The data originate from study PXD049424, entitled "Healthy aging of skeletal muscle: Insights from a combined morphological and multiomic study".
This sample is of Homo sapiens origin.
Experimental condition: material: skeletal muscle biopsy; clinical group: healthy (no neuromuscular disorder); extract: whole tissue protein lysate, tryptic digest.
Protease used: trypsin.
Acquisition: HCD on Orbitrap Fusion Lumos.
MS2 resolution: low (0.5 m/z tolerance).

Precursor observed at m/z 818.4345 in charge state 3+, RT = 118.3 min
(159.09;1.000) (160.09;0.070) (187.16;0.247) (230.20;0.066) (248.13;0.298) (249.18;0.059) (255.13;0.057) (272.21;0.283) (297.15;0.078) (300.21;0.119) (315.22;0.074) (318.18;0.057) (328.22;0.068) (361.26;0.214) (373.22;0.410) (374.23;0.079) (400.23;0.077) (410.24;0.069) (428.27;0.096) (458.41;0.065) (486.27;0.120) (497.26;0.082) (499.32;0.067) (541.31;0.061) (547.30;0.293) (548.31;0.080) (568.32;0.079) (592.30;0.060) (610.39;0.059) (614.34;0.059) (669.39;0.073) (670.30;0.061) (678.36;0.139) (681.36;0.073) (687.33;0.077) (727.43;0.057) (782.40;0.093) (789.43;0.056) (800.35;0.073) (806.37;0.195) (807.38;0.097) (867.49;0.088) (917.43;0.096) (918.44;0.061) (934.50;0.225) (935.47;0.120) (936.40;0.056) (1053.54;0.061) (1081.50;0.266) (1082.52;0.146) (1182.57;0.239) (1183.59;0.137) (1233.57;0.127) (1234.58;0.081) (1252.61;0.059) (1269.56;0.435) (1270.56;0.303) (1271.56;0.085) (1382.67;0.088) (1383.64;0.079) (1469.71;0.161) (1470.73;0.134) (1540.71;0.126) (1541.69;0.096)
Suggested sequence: SVWIGGSILASLSTFQQMWITK (confidence 99%)
PTMs: none | Chemical formula: C114H177N27O31S | Calculated mass: 2452.2825 Da | Precursor mass error: -0.3 ppm | Intensity explained: 76% | Bond coverage: 18 of 21 | From protein: Actin, alpha skeletal muscle (ACTA1, P68133) | Taxon: Homo sapiens | Precursor neutral mass: 2452.282 Da
Fragment matches:
- immonium W, 159.09
- y10, 1269.56
- b3, 373.22
- y10 iso1, 1270.56
- y2, 248.13
- y4, 547.30
- b5(2+), 272.21
- y8, 1081.50
- b2, 187.16
- y9, 1182.57
- y7, 934.50
- y3, 361.26
- y6, 806.37
- y12, 1469.71
- y8 iso1, 1082.52
- y5, 678.36
- y12 iso1, 1470.73
- y13, 1540.71
- y7 iso1, 935.47
- b4, 486.27
- y6 iso1, 807.38
- y13 iso1, 1541.69
- y7-NH3, 917.43
- b8-H2O, 782.40
- y11, 1382.67
- y4 iso1, 548.31
- b3 iso1, 374.23
- y11 iso1, 1383.64
- b7, 687.33
- b8, 800.35
- b7-H2O, 669.39
- y2-H2O, 230.20
- b11-H2O, 1053.54
- y8(2+), 541.31
- y10-NH3, 1252.61
- y6-NH3, 789.43